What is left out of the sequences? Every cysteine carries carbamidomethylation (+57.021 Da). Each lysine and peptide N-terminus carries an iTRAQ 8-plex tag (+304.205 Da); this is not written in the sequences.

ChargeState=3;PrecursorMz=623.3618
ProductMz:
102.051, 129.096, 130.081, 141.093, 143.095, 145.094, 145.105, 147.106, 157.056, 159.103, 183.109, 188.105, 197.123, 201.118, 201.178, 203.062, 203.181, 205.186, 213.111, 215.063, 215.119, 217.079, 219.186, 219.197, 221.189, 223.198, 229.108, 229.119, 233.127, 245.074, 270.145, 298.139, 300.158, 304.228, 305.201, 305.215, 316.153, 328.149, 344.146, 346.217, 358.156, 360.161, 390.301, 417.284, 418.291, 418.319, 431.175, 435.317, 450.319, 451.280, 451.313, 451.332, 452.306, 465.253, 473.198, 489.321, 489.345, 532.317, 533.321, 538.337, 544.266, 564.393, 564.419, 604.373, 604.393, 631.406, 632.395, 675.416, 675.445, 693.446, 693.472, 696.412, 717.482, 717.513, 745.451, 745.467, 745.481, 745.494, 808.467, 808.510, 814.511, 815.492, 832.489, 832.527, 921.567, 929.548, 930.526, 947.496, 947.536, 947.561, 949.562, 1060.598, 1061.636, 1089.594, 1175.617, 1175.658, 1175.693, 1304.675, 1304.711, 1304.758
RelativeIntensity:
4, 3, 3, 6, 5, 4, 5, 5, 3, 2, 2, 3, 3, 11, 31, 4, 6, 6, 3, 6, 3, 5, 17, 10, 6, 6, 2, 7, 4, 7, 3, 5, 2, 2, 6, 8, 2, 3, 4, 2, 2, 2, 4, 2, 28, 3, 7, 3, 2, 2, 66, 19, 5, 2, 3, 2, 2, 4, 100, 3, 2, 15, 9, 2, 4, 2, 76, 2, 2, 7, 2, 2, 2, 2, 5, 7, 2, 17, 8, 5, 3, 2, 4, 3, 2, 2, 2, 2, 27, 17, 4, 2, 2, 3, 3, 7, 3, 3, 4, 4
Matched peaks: b2 = 533.321; b3 = 632.395; y1 = 451.313; b1 = 418.291; b6 = 947.536; y2 = 564.393; y4 = 808.467; int DE = 245.074; int SDLD = 431.175; b8 = 1175.658; y3 = 693.446; int DL = 229.119; int DE-28 = 217.079; a3 = 604.393; a1 = 390.301; int DLD = 344.146; b5 = 832.489; b9 = 1304.675; b5-18 = 814.511; a4 = 717.482; y3-18 = 675.445; b4 = 745.481; b7 = 1060.598; y5 = 921.567
Putative peptide: LDVLSDLDEIK [very strong]
Modified residues: only the fixed ones | Formula: C69[13C]14H142N18[15N]2O27 | Calculated mass: 1867.0764 Da | Precursor mass error: -6.8 ppm | Explained intensity: 52% | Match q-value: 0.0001 | From protein: Adenylosuccinate synthetase, chloroplastic (PURA, A0A444ZJY2) | Precursor neutral mass: 1867.064 Da | Residues whose order the peaks leave open: none

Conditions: Material from Arachis hypogaea was analysed. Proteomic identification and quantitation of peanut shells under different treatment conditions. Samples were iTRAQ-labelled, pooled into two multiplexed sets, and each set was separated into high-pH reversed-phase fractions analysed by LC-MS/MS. Sample details: run type: fraction series; material: shell; extract: high-pH reversed-phase peptide fraction; itraq channels: mixed treatment conditions. The peptides come from proteins digested with trypsin. Measurements were performed with TripleTOF 5600 as the instrument.